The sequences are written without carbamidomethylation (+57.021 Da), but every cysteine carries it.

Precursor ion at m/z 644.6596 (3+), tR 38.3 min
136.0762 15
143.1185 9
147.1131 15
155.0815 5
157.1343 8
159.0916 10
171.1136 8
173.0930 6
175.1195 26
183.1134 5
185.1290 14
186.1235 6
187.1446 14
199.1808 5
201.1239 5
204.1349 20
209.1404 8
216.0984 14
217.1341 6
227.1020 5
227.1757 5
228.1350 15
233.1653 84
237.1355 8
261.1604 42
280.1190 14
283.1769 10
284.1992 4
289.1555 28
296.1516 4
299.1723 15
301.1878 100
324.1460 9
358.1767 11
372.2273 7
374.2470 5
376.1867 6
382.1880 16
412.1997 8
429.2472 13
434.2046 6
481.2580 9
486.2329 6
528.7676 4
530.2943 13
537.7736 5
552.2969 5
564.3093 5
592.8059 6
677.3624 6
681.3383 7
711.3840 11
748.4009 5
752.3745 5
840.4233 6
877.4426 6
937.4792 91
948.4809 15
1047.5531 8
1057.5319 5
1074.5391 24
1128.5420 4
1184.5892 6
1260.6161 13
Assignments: y1 at 147.1131, y2 at 204.1349, y3 at 301.1878, y4 at 372.2273, y5 at 429.2472, y6 at 530.2943, y7 at 677.3624, y8 at 748.4009, y9 at 877.4426, y10 at 948.4809, y11 at 1047.5531, y12^2+ at 592.8059, b2 at 289.1555, b3 at 376.1867, b13^2+ at 752.3745, y2-18 at 186.1235, y3-18 at 283.1769, b3-18 at 358.1767, b4-18 at 486.2329, a2 at 261.1604, internal PFH at 382.1880, internal PFHV at 481.2580, internal PFHVA at 552.2969, internal PFHVAE at 681.3383
Assignment: [+27.9949]-FLSQPFHVAEAFTGAPGK
Probability: 85%
Modified residues: formylation on the N-terminus
Error: -0.4 ppm
Organism: Nitrospira moscoviensis
Observed mass: 1930.957 Da

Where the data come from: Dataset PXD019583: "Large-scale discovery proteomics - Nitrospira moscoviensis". The sample under study is from Nitrospira moscoviensis. Sample details: strain: M-1; genome: NZ_CP011801.1; material: cells; medium: NOB mineral salts medium with nitrite; setting: membrane bioreactor, steady state; extract: membrane protein fraction (DDM solubilised). The protease used was trypsin. Measured on Q Exactive.